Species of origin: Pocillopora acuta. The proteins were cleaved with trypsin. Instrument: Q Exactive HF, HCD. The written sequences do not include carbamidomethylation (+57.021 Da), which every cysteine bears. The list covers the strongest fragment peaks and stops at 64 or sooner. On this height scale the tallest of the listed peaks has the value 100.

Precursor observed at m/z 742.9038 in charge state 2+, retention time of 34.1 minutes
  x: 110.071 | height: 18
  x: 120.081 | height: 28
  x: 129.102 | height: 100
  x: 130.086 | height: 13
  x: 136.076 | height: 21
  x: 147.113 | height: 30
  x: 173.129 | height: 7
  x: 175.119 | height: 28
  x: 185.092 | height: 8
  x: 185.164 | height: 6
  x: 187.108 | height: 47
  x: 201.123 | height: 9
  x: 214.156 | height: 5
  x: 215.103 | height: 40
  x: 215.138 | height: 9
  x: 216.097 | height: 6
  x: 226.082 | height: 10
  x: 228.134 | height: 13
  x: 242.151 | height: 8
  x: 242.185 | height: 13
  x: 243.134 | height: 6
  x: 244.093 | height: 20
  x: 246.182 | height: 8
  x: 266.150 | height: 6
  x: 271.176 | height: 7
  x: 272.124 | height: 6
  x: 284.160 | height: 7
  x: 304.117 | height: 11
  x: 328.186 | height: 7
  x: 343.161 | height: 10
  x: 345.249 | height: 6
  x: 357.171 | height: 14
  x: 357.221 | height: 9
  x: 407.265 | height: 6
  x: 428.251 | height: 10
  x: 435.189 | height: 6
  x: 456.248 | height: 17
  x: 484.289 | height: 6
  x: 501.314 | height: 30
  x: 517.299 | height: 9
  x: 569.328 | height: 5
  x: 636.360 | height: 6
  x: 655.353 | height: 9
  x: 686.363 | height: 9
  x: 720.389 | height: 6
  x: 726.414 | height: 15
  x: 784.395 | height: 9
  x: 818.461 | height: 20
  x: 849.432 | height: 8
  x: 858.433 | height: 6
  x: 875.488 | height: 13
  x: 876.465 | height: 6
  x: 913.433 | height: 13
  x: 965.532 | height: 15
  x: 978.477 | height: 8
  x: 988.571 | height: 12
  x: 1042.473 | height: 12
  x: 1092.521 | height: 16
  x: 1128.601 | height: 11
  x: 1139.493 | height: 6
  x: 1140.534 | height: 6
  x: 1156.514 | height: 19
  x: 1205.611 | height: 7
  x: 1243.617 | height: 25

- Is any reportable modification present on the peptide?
  No reportable modification.

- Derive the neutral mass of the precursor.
  With 1.00728 as the proton mass, (m/z − 1.00728) × 2 = 1483.793 Da.

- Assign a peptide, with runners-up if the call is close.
  LKDYFSTIGDVVK
Probability: 99%

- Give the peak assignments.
  120.081 = imm. F | 129.102 = y1-H2O | 130.086 = y1-NH3 | 136.076 = imm. Y | 147.113 = y1 | 242.185 = b2 | 246.182 = y2 | 272.124 = internal-GDV | 345.249 = y3 | 517.299 = y5 | 686.363 = y12 2+ | 818.461 = y8 | 965.532 = y9 | 1128.601 = y10 | 1140.534 = b10 | 1243.617 = y11
Likely co-fragmented peptide: DVINEEETM[Oxidation]FLK/2 at m/z 742.35, with 215.103 = b2 | 328.186 = b3 | 407.265 = y3 | 655.353 = y5 | 784.395 = y6 | 913.433 = y7 | 1042.473 = y8 | 1156.514 = y9